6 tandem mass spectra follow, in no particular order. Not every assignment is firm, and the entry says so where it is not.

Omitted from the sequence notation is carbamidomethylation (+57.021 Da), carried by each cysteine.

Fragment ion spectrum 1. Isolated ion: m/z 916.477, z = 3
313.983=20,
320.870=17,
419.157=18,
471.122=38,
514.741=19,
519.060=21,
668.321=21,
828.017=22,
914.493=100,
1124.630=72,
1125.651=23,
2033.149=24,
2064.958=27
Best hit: FNPTSM[Oxidation]TITETIAVTPLPLSNDAAVK
Match confidence: 0.60
Other contenders: none of these - 0.40
Fragment ions: y9 = 914.49 | y11 = 1124.63

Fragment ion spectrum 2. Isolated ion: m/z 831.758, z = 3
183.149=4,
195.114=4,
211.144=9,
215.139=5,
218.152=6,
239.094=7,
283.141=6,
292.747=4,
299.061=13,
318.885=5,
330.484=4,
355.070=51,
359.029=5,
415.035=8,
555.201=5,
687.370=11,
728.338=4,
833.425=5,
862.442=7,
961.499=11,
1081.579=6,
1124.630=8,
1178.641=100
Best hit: GTEQIFYFEVTPPVNPEEVVAK
Match confidence: 0.60
Other contenders: none of these - 0.40
Fragment ions: y2 = 218.15 | y10 = 1081.58 | y11 = 1178.64

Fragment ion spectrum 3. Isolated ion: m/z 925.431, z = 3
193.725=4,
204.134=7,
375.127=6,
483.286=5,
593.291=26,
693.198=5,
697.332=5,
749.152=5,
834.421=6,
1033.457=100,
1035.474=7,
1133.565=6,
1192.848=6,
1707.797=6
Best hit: [Gln->pyro-Glu]-QHLAYFGGFEIMQMAGGMLTAFENK
Match confidence: 0.60
Other contenders: none of these - 0.40
Fragment ions: b19++ = 1033.46 | b15 = 1707.80

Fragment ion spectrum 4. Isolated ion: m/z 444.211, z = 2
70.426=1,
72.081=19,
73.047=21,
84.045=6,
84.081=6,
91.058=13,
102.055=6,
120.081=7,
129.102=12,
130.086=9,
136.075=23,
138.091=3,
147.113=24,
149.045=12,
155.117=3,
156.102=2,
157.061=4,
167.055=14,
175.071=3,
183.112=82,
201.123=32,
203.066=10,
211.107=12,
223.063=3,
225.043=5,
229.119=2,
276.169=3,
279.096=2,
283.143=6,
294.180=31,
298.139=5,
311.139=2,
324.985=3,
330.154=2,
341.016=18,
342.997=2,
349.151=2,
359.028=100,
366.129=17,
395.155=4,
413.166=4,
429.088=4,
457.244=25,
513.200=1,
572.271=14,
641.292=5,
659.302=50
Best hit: EVSDYFK
Match confidence: 0.99
Fragment ions: immonium V = 72.08 | immonium E-H2O = 84.05 | immonium K-NH3 = 84.08 | a1 = 102.06 | immonium F = 120.08 | y1-H2O = 129.10 | y1-NH3 = 130.09 | immonium Y = 136.08 | y1 = 147.11 | SD-CO internal = 175.07 | a2 = 201.12 | SD internal = 203.07 | b2-H2O = 211.11 | b2 = 229.12 | y2-H2O = 276.17 | DY internal = 279.10 | YF-CO internal = 283.14 | y2 = 294.18 | b3-H2O = 298.14 | YF internal = 311.14 | y5++ = 330.15 | SDY internal = 366.13 | b4-H2O = 413.17 | y3 = 457.24 | SDYF internal = 513.20 | y4 = 572.27 | y5-H2O = 641.29 | y5 = 659.30

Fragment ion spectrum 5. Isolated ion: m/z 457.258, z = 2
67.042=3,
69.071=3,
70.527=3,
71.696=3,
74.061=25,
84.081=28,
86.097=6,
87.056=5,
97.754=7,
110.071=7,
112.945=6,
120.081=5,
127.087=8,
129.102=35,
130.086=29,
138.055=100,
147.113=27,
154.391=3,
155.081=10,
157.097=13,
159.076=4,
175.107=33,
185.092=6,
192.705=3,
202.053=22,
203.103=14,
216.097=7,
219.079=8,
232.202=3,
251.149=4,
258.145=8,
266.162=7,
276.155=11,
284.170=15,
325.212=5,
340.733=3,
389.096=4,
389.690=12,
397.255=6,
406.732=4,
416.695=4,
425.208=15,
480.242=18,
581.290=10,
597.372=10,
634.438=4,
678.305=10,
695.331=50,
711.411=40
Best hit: TTNSLLHK
Match confidence: 0.99
Fragment ions: a1 = 74.06 | immonium K-NH3 = 84.08 | immonium L/I = 86.10 | immonium N = 87.06 | immonium H = 110.07 | y1-H2O = 129.10 | y1-NH3 = 130.09 | y1 = 147.11 | a2 = 175.11 | b2-H2O = 185.09 | b2 = 203.10 | y2-H2O = 266.16 | y2 = 284.17 | y3 = 397.26 | y7++ = 406.73 | y5 = 597.37 | y6 = 711.41

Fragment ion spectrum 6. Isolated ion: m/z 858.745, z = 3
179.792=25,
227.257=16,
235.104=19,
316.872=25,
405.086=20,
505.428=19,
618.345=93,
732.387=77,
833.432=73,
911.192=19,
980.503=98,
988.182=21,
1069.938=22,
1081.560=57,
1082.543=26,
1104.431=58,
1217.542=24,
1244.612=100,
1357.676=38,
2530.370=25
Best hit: TDIACANGDWILYTFTNPVTSSK
Match confidence: 0.90
Fragment ions: y6 = 618.35 | y7 = 732.39 | y8 = 833.43 | y9 = 980.50 | y10 = 1081.56 | b10 = 1104.43 | b11 = 1217.54 | y11 = 1244.61 | y12 = 1357.68

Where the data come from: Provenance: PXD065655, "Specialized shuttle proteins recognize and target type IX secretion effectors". Species of origin: Flavobacterium johnsoniae. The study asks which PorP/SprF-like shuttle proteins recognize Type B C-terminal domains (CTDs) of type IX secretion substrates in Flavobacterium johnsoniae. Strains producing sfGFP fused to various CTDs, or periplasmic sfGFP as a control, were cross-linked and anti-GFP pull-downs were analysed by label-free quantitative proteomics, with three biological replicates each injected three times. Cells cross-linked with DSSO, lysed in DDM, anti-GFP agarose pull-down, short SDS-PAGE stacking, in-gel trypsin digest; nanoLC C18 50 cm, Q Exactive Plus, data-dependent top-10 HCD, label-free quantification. Cleaved with trypsin. Data were collected on Q Exactive Plus. The software merged each recognised isotope cluster into one peak at charge 1.